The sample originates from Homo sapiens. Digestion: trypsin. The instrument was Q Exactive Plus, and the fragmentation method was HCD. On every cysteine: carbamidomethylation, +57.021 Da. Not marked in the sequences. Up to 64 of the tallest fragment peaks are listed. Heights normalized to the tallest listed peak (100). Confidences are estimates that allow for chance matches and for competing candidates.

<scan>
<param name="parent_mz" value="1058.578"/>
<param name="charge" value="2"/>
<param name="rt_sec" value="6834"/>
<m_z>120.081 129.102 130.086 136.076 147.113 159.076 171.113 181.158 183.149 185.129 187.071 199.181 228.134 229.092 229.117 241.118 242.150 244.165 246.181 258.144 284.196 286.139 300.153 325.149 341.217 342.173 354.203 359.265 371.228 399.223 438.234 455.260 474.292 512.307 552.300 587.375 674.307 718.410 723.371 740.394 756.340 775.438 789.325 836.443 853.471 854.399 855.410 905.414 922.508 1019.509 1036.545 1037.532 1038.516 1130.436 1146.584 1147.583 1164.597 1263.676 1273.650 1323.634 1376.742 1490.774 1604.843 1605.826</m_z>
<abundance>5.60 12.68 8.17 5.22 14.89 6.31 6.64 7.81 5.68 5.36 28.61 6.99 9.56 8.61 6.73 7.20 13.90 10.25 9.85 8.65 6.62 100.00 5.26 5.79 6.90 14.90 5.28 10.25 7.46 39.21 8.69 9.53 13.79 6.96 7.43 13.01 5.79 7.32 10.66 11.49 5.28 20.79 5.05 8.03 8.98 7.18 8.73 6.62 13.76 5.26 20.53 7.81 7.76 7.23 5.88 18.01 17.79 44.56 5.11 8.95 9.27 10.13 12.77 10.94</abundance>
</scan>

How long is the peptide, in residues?
19 residues in total.

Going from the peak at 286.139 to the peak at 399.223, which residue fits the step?
The gap comes to 113.084. The residue that fits is leucine or isoleucine (L/I), residue mass 113.084.

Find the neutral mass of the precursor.
Applying (m/z − 1.00728) × 2 yields 2115.141 Da.

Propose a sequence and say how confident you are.
DAVLLNNIVQNFGMLDLVK (confidence 99%)

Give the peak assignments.
- y1 +K, 147.113
- y2 +V, 246.181
- y3 +L, 359.265
- y4 +D, 474.292
- y5 +L, 587.375
- y6 +M, 718.410
- y7 +G, 775.438
- y8 +F, 922.508
- y9 +N, 1036.545
- y10 +Q, 1164.597
- y11 +V, 1263.676
- y14 +NNI, 1604.843
- b2 +DA, 187.071
- b3 +V, 286.139
- b4 +L, 399.223
- b5 +L, 512.307
- b7 +NN, 740.394
- b8 +I, 853.471
- y1-H2O, 129.102
- y1-NH3, 130.086
- y10-NH3, 1147.583
- b7-NH3, 723.371
- b8-NH3, 836.443
- a2, 159.076
- a3, 258.144
- a4, 371.228
- internal-AV, 171.113
- internal-LN, 228.134
- internal-NN, 229.092
- internal-LD, 229.117
- internal-AVL, 284.196
- internal-LLN, 341.217
- internal-LLNN, 455.260
- imm. F, 120.081

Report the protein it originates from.
Glucocorticoid modulatory element-binding protein 2 (GMEB2, Q9UKD1), residues 277 to 295.

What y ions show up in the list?
y1, y2, y3, y4, y5, y6, y7, y8, y9, y10, y11 and y14.

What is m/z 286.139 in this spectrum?
The peak at m/z 286.139 comes from b3, that is, the first 3 residues (DAV), charge 1+.